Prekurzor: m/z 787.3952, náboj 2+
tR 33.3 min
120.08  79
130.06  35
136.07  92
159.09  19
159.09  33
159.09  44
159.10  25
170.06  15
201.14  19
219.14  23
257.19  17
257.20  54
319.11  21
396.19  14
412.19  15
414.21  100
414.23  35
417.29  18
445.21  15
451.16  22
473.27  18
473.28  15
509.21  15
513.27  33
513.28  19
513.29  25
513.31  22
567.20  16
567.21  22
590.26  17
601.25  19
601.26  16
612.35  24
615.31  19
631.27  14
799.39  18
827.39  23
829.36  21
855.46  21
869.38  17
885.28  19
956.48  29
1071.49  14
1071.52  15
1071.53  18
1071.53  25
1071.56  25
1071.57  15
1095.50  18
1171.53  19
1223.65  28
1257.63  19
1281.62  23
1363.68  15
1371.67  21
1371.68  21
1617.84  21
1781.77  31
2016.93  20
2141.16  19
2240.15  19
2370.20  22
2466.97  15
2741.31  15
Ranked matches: {"LYHVVGWTDWNLA": "near certain"}
Molecular formula: C76H104N18O19; Backbone bonds with an ion: 8 of 12; Protein: Lysosomal acid glucosylceramidase (GBA1, P04062); Protein's organism: Homo sapiens
Matched peaks:
| m/z | ion |
|---|---|
| 414.21 | b3 |
| 136.07 | immonium Y |
| 159.09 | immonium W |
| 956.48 | b8 |
| 612.35 | b5 |
| 1371.67 | b11 |
| 855.46 | b7 |
| 1257.63 | b10 |
| 513.28 | b4 |
| 1071.53 | b9 |
| 601.26 | y5-NH3 |

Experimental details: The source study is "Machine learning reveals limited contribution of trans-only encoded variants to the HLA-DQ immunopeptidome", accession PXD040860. The sample is from Homo sapiens. Conditions of this sample: run type: fraction series; strain: IHW09004; material: HLA-homozygous B lymphoblastoid cells; medium: RPMI with 15% fetal bovine serum and sodium pyruvate; extract: HLA-DQ-bound peptides (SPVL3 antibody affinity eluate); fraction: RP-HPLC fraction 26. Measurement was carried out with no protease digestion. Spectra were acquired on TripleTOF 5600.